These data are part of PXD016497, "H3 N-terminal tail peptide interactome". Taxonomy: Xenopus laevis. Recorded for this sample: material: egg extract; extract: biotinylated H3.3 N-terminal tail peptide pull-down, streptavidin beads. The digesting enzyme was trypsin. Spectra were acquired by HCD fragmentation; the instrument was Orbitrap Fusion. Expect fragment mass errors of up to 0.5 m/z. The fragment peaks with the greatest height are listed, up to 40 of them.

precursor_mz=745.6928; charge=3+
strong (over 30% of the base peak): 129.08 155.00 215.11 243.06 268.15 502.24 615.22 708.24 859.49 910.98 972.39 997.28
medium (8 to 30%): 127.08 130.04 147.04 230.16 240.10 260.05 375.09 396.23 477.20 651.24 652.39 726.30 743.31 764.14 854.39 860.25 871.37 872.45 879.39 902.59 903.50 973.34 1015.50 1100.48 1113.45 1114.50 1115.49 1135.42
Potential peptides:
  LESTSPDEIQKQDSSIDNTK, secure, 99%
Modifications: none
Measured neutral mass: 2234.057 Da
Order taken from the database: S3-S5, D7-I9, K11-Q12, D13-I16, D17-T19
Fragment matches: 129.08: y1-18 | 147.04: y1 | 215.11: a2 | 230.16: y2-18 or y4-18^2 | 243.06: b2 | 477.20: y4 | 615.22: b6 | 708.24: y19^3 | 859.49: y15^2 | 871.37: b16-17^2 or b16-18^2 | 879.39: y8 | 972.39: b9 | 973.34: b9 iso1 | 997.28: y18^2 | 1100.48: b10 | 1135.42: y10